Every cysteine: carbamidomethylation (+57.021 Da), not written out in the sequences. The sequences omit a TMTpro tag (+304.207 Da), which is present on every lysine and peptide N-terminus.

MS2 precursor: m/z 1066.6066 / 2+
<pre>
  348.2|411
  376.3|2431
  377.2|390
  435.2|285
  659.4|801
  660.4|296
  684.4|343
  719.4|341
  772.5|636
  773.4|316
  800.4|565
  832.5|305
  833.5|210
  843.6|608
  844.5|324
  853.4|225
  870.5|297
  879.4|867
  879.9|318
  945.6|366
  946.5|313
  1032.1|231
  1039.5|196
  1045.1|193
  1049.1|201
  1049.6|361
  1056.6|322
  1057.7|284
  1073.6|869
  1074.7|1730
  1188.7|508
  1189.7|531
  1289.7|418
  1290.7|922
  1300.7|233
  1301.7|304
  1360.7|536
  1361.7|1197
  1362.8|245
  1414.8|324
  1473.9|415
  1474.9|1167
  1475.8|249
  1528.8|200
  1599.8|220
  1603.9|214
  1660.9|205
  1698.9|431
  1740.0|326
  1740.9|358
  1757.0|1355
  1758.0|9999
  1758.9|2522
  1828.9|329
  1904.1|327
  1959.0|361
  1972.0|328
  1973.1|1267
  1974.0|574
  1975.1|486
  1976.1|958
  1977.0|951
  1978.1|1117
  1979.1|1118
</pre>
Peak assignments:
* 435.2 = y3 +FLR
* 719.4 = y6 +NAV
* 832.5 = y7 +L
* 945.6 = y8 +L
* 1073.6 = y9 +Q
* 1188.7 = y10 +D
* 1289.7 = y11 +T
* 1360.7 = y12 +A
* 1473.9 = y13 +L
* 1757.0 = y16 +PGE
* 879.4 = y16++
* 376.3 = b1 +A
* 659.4 = b4 +PGE
* 772.5 = b5 +L
* 843.6 = b6 +A
* 1300.7 = b10
* 1056.6 = y9-NH3
* 1740.0 = y16-NH3
* 348.2 = a1
* 377.2 = b1 isotope
* 660.4 = b4 isotope
* 773.4 = b5 isotope
* 833.5 = y7 isotope
* 844.5 = b6 isotope
* 1740.9 = y16-NH3 isotope
Candidate peptides:
1. APGELATDQLLNAVFLR | 0.99
Formula: C90[13C]7H159N23[15N]2O28
Error: +1.1 ppm
Explained intensity: 30%
Bonds covered: 10 of 16
Taxon: Streptomyces formicae
Neutral mass: 2131.199 Da

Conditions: Sample from Streptomyces formicae. Conditions of this sample: material: whole-cell biomass; medium: SFM agar; time: 5 days growth. enzyme=trypsin. MS instrument: Orbitrap Eclipse | fragmentation: CID. Fragment m/z values are accurate only to about 0.5.